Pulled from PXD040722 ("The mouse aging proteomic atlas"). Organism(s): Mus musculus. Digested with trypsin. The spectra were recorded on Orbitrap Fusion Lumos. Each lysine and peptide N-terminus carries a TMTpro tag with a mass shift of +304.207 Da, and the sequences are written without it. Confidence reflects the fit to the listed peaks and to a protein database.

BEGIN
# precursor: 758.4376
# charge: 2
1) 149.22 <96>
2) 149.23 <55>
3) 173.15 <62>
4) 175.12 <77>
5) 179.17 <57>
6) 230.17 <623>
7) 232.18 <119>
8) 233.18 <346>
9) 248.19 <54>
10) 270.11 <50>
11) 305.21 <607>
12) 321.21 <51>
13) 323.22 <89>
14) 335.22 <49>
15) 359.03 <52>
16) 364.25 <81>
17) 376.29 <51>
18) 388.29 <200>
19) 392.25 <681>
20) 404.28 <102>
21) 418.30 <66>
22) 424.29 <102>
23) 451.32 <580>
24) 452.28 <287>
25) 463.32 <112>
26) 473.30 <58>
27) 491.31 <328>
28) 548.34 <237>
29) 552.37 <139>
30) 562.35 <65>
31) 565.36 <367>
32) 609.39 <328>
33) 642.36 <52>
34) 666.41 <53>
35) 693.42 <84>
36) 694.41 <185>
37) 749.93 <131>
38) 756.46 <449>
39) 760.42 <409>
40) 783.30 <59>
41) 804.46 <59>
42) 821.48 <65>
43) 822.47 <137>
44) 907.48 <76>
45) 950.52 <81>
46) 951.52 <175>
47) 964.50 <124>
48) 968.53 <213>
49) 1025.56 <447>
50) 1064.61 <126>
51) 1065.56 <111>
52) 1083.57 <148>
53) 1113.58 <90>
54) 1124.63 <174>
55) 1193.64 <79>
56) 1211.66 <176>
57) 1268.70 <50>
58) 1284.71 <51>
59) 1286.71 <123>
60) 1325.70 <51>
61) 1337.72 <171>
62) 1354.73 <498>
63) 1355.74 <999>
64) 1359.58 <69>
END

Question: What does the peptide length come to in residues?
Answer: Its length is 9 residues.

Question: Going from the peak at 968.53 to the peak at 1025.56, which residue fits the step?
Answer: The spacing of 57.03 matches glycine (G), whose residue mass is 57.02.

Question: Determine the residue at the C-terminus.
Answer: K = lysine.

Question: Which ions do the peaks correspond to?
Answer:
451.32 y1 +K
552.37 y2 +T
609.39 y3 +G
756.46 y4 +F
968.53 y6 +PD
1025.56 y7 +G
1124.63 y8 +V
392.25 b1 +S
491.31 b2 +V
548.34 b3 +G
760.42 b5 +PD
907.48 b6 +F
964.50 b7 +G
950.52 y6-18
473.30 b2-18
364.25 a1
463.32 a2
270.11 int. GPD
305.21 whole tag

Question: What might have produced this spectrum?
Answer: SVGPDFGTK
Probability: 0.99

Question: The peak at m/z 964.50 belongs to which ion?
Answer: Ion b7 is the peak at m/z 964.50: the first 7 residues (SVGPDFG), charge 1+.

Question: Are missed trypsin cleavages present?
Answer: No missed cleavages.

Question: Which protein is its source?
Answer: DNA-dependent protein kinase catalytic subunit (Prkdc, P97313), residues 2695 to 2703.

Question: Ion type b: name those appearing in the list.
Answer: b1, b2, b3, b5, b6 and b7.